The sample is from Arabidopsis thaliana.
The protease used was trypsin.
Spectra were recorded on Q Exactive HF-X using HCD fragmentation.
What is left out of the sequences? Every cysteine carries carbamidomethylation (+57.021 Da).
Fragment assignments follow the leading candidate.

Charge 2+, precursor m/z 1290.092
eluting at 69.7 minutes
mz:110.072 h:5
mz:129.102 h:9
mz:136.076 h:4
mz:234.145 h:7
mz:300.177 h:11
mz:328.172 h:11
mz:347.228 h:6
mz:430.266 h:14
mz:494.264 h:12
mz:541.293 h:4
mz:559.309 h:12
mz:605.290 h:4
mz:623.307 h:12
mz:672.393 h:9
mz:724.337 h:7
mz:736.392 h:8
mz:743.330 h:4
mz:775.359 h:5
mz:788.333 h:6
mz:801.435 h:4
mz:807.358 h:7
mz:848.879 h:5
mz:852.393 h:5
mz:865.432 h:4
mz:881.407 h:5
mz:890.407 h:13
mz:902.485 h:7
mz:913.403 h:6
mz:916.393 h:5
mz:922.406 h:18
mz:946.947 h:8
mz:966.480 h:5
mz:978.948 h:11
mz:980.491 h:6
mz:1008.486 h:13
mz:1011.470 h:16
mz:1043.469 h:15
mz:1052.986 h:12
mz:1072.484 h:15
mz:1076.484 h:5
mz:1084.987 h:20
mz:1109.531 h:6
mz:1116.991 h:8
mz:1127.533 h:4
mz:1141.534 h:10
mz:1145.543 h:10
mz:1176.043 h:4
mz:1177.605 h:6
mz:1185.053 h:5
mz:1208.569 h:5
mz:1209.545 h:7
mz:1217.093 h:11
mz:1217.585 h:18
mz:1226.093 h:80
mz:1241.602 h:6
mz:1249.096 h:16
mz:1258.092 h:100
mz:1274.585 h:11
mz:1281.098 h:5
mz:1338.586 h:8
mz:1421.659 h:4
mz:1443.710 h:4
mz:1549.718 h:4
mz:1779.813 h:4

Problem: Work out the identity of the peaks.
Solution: 110.072 is H immonium, 129.102 is y1-H2O, 234.145 is y2, 300.177 is a3, 328.172 is b3, 347.228 is y3, 430.266 is y4-CH4SO, 494.264 is y4, 559.309 is y5-CH4SO, 605.290 is y5-H2O, 623.307 is y5, 672.393 is y6-CH4SO, 724.337 is b7-CH4SO, 736.392 is y6, 743.330 is b13 2+, 788.333 is b7, 801.435 is y7-CH4SO, 807.358 is b14 2+, 848.879 is b15-H2O 2+, 852.393 is b8-CH4SO, 865.432 is y7, 902.485 is y8-CH4SO, 913.403 is b16-H2O 2+, 916.393 is b8, 922.406 is b16 2+, 966.480 is y8, 978.948 is b17 2+, 1008.486 is b10-CH4SO, 1043.469 is b18 2+, 1072.484 is b10, 1116.991 is b19 2+, 1145.543 is b11-CH4SO, 1177.605 is y10-CH4SO, 1209.545 is b11, 1241.602 is y10, 1258.092 is p-CH4SO 2+, 1274.585 is b12-CH4SO, 1281.098 is p-H2O 2+, 1338.586 is b12, 1421.659 is b13-CH4SO, 1443.710 is y12-CH4SO, 1549.718 is b14-CH4SO, 1779.813 is b16-CH4SO

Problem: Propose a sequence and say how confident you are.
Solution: RGNPM(+15.99)SEQGVHEFQTEIEM(+15.99)LSK (99%)

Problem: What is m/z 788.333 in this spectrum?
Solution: m/z 788.333 is identified as b7, representing the first 7 residues (RGNPMSE), charge 1+.

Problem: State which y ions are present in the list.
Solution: y2, y3, y4, y5, y6, y7, y8 and y10.